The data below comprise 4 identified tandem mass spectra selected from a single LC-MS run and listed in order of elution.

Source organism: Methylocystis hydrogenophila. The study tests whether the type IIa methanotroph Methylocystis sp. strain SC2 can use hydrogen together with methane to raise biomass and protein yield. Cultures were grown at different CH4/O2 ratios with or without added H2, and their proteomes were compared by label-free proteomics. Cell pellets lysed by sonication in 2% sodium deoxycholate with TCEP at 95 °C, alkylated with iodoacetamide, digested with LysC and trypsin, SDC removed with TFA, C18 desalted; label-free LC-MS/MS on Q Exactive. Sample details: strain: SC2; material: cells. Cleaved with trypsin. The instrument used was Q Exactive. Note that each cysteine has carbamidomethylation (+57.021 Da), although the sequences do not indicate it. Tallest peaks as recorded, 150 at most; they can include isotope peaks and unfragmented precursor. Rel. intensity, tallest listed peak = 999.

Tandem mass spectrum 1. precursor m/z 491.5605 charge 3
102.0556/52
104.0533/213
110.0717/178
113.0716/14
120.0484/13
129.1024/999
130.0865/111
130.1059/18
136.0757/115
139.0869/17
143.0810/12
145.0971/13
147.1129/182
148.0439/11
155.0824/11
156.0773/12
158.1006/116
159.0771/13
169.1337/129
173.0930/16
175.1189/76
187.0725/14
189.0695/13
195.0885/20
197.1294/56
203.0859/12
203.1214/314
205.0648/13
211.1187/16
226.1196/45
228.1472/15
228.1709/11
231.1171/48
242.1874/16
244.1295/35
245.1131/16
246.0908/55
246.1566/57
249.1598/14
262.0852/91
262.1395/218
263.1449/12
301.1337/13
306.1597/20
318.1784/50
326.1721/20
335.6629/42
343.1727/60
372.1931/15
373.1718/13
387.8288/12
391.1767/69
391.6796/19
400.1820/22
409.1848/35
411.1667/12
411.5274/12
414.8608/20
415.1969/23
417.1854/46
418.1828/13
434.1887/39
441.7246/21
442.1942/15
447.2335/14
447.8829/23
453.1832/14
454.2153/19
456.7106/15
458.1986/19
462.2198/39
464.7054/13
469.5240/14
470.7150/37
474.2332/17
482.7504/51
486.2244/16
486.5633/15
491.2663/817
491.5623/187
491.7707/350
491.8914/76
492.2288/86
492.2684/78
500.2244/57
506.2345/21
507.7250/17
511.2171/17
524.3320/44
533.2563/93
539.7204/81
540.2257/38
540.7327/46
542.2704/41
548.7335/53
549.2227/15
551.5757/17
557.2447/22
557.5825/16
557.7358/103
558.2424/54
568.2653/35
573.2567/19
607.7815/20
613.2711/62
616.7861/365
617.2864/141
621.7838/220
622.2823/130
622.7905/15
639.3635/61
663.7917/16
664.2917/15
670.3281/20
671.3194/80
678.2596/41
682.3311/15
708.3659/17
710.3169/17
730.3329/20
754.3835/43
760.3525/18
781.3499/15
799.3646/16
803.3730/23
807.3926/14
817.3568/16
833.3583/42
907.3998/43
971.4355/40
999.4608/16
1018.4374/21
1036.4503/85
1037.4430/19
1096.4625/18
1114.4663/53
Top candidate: MVKDAEEHAAEDK [0.99]
Calculated monoisotopic mass: 1471.6613 Da
Explained intensity: 47%
Precursor neutral mass: 1471.660 Da
Order taken from the database: none
What each peak is: immonium E at 102.0556 | immonium M at 104.0533 | immonium H at 110.0717 | y1-H2O at 129.1024 | y1-NH3 at 130.0865 | y1-H2O+i at 130.1059 | y1 at 147.1129 | a2 at 203.1214 | b2 at 231.1171 | y2-H2O at 244.1295 | y2-NH3 at 245.1131 | y2 at 262.1395 | y2+i at 263.1449 | y6^2 at 335.6629 | y3-H2O at 373.1718 | y3 at 391.1767 | y7^2 at 400.1820 | int. EHAA at 409.1848 | y11^3 at 414.8608 | y11^3+i at 415.1969 | y12^3 at 447.8829 | y4 at 462.2198 | y8^2 at 464.7054 | b8^2 at 470.7150 | b4 at 474.2332 | precursor^3 at 491.5623 | y9^2 at 500.2244 | b9^2 at 506.2345 | y5 at 533.2563 | y10-H2O^2 at 548.7335 | y10-NH3^2 at 549.2227 | y10^2 at 557.7358 | y10^2+i at 558.2424 | y11-NH3^2 at 613.2711 | y11^2 at 621.7838 | y11^2+i at 622.2823 | b12^2 at 663.7917 | b12^2+i at 664.2917 | y6 at 670.3281 | y12^2 at 671.3194 | y7-H2O at 781.3499 | y7 at 799.3646 | b7 at 803.3730 | y10-H2O at 1096.4625 | y10 at 1114.4663

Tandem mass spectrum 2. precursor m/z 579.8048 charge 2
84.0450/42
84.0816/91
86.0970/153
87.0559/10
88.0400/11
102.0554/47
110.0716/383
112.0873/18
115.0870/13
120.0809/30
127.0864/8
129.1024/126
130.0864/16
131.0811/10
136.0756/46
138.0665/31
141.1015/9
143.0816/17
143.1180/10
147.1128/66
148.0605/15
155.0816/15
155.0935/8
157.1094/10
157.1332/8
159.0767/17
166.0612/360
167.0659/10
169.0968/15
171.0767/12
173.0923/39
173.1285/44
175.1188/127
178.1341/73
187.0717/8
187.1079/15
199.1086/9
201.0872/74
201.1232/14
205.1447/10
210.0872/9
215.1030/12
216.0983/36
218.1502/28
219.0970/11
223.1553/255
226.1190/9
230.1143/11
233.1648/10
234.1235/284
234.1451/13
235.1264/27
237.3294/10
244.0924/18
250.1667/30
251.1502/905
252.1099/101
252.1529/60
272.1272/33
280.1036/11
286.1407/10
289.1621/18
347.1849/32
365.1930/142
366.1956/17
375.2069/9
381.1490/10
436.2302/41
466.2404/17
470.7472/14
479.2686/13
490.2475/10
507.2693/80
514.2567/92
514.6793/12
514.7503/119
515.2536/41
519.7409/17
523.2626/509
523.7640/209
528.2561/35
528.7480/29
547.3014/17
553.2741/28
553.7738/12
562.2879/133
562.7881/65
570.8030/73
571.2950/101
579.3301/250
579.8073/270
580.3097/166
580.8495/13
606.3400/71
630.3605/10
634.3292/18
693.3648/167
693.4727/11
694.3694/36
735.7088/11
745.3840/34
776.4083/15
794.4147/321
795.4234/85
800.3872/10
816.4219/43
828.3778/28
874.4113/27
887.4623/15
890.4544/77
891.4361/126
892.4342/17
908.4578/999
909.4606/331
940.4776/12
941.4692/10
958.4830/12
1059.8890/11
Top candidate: LHNTSVAFNR [0.99]
Calculated monoisotopic mass: 1157.5942 Da
Explained intensity: 70%
Precursor neutral mass: 1157.595 Da
Order taken from the database: none
What each peak is: immonium L/I at 86.0970 | immonium N at 87.0559 | immonium H at 110.0716 | immonium R-NH3 at 112.0873 | immonium F at 120.0809 | y1-H2O at 157.1094 | int. SV-H2O at 169.0968 | y1 at 175.1188 | int. SV at 187.1079 | int. NT at 216.0983 | a2 at 223.1553 | b2 at 251.1502 | int. HN at 252.1099 | b2+i at 252.1529 | y2 at 289.1621 | y6^2 at 347.1849 | b3 at 365.1930 | b3+i at 366.1956 | y3 at 436.2302 | b4 at 466.2404 | y4 at 507.2693 | y9-H2O^2 at 514.2567 | y9-NH3^2 at 514.7503 | y9-NH3^2+i at 515.2536 | y9^2 at 523.2626 | y9^2+i at 523.7640 | b5 at 553.2741 | precursor-H2O^2 at 570.8030 | precursor-NH3^2 at 571.2950 | precursor^2 at 579.8073 | precursor^2+i at 580.3097 | y5 at 606.3400 | b6-H2O at 634.3292 | y6 at 693.3648 | y6+i at 694.3694 | y7-H2O at 776.4083 | y7 at 794.4147 | y7+i at 795.4234 | y8-H2O at 890.4544 | y8-NH3 at 891.4361 | y8-NH3+i at 892.4342 | y8 at 908.4578 | y8+i at 909.4606

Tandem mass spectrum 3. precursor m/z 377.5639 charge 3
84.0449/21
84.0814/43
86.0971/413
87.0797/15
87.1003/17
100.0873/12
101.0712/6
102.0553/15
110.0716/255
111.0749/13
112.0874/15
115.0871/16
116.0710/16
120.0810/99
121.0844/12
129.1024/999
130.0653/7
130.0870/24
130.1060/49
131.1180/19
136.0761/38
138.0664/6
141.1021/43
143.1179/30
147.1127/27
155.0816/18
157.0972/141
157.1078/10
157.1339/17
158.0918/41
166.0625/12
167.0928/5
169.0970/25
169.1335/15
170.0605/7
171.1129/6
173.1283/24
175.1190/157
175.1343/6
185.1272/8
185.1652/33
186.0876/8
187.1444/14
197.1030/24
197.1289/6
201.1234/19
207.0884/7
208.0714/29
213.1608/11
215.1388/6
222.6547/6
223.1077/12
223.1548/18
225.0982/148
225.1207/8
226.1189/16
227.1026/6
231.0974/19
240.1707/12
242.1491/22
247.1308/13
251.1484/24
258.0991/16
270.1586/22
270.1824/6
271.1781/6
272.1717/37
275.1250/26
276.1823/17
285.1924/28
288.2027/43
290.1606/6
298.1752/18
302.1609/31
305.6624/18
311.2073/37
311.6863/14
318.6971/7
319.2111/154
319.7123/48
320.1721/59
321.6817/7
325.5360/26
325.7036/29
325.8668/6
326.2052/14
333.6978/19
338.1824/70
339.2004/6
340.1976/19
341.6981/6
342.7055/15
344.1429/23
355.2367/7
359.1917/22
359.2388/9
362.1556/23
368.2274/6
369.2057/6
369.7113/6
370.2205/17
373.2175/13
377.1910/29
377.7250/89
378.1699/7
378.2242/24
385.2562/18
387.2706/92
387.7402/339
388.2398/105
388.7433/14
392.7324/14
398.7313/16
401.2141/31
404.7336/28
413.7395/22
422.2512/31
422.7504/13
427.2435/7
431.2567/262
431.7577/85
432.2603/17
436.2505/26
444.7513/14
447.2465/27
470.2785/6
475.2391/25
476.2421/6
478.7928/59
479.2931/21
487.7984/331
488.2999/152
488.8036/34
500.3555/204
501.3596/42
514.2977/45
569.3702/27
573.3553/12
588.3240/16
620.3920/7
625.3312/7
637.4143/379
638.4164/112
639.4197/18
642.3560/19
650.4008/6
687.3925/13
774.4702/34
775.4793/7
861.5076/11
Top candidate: GVLSHHLVIR [0.99]
Calculated monoisotopic mass: 1129.6720 Da
Explained intensity: 75%
Precursor neutral mass: 1129.670 Da
Order taken from the database: G1-V2
What each peak is: immonium L/I at 86.0971 | immonium L/I+i at 87.1003 | immonium H at 110.0716 | immonium H+i at 111.0749 | immonium R-NH3 at 112.0874 | a2 at 129.1024 | a2+i at 130.1060 | b2 at 157.0972 | y1-H2O at 157.1078 | y1-NH3 at 158.0918 | int. LS-CO at 173.1283 | y1 at 175.1190 | int. VL-CO at 185.1652 | int. SH-CO at 197.1030 | int. LS at 201.1234 | int. SH-H2O at 207.0884 | int. VL at 213.1608 | int. HL-CO at 223.1548 | int. SH at 225.0982 | int. HH-CO at 247.1308 | int. HL at 251.1484 | b3 at 270.1824 | y2-NH3 at 271.1781 | int. HH at 275.1250 | y2 at 288.2027 | y5^2 at 319.2111 | y5^2+i at 319.7123 | int. LSH-H2O at 320.1721 | y8^3 at 325.5360 | int. LSH at 338.1824 | b4-H2O at 339.2004 | int. SHH at 362.1556 | y3 at 387.2706 | y6^2 at 387.7402 | y6^2+i at 388.2398 | y6^2+2i at 388.7433 | y7^2 at 431.2567 | y7^2+i at 431.7577 | y7^2+2i at 432.2603 | int. LSHH at 475.2391 | int. LSHH+i at 476.2421 | b9^2 at 478.7928 | b9^2+i at 479.2931 | y8^2 at 487.7984 | y8^2+i at 488.2999 | y8^2+2i at 488.8036 | y4 at 500.3555 | y4+i at 501.3596 | y5-NH3 at 620.3920 | y5 at 637.4143 | y5+i at 638.4164 | y5+2i at 639.4197 | y6 at 774.4702 | y6+i at 775.4793 | y7 at 861.5076

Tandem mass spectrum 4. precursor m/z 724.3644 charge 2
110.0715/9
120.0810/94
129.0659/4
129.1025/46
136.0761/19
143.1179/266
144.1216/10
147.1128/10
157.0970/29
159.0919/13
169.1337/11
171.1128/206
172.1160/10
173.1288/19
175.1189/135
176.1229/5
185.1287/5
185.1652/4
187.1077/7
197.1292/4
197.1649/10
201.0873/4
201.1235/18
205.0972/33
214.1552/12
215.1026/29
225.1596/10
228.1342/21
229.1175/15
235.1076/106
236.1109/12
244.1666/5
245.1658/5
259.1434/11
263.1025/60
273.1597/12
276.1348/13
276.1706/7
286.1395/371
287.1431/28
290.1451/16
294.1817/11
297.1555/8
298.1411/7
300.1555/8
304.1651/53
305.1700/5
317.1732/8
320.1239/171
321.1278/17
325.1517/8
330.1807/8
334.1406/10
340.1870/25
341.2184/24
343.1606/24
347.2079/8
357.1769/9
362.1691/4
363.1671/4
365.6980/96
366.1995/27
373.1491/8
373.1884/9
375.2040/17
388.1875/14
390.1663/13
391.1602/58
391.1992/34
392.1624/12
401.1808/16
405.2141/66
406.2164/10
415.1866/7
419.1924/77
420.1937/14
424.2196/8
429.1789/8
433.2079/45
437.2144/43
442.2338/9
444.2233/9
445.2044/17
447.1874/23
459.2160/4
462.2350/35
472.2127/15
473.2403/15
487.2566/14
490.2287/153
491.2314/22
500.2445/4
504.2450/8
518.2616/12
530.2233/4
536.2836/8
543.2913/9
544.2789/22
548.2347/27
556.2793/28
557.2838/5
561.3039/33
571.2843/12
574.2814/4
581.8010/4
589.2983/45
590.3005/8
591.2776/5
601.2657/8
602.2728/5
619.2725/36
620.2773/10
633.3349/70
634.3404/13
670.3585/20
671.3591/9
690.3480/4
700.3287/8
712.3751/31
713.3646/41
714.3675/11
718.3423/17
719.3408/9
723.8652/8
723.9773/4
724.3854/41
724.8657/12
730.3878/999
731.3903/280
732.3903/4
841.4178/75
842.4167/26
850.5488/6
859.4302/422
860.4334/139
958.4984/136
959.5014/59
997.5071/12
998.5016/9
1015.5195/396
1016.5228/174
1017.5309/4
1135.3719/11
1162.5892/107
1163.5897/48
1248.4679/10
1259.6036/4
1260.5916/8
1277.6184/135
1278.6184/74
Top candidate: AVDFGVEPPVFDR [0.99]
Calculated monoisotopic mass: 1446.7143 Da
Explained intensity: 86%
Precursor neutral mass: 1446.714 Da
Order taken from the database: A1-V2
What each peak is: immonium F at 120.0810 | int. GV-CO at 129.1025 | a2 at 143.1179 | a2+i at 144.1216 | int. GV at 157.0970 | int. PV-CO at 169.1337 | b2 at 171.1128 | b2+i at 172.1160 | y1 at 175.1189 | y1+i at 176.1229 | int. VD-CO at 187.1077 | int. PV at 197.1292 | int. VE-CO at 201.1235 | int. FG at 205.0972 | int. VD at 215.1026 | int. VE at 229.1175 | int. DF-CO at 235.1076 | int. DF-CO+i at 236.1109 | int. DF at 263.1025 | b3 at 286.1395 | b3+i at 287.1431 | y2 at 290.1451 | int. PPV at 294.1817 | int. FGV at 304.1651 | int. FGV+i at 305.1700 | int. DFG at 320.1239 | int. DFG+i at 321.1278 | int. VDF at 362.1691 | y6^2 at 365.6980 | y6^2+i at 366.1995 | a4 at 405.2141 | a4+i at 406.2164 | int. VDFG at 419.1924 | int. VDFG+i at 420.1937 | b4 at 433.2079 | y3 at 437.2144 | a5 at 462.2350 | b5 at 490.2287 | b5+i at 491.2314 | y4 at 536.2836 | int. PPVFD at 556.2793 | int. PPVFD+i at 557.2838 | a6 at 561.3039 | b6-H2O at 571.2843 | y10^2 at 581.8010 | b6 at 589.2983 | b6+i at 590.3005 | y5 at 633.3349 | y5+i at 634.3404 | a7 at 690.3480 | b7-H2O at 700.3287 | y6-H2O at 712.3751 | y6-NH3 at 713.3646 | y6-NH3+i at 714.3675 | b7 at 718.3423 | b7+i at 719.3408 | y6 at 730.3878 | y6+i at 731.3903 | y6+2i at 732.3903 | y7-H2O at 841.4178 | y7-H2O+i at 842.4167 | y7 at 859.4302 | y7+i at 860.4334 | y8 at 958.4984 | y8+i at 959.5014 | y9-H2O at 997.5071 | y9-H2O+i at 998.5016 | y9 at 1015.5195 | y9+i at 1016.5228 | y9+2i at 1017.5309 | y10 at 1162.5892 | y10+i at 1163.5897 | y11-H2O at 1259.6036 | y11-NH3 at 1260.5916 | y11 at 1277.6184 | y11+i at 1278.6184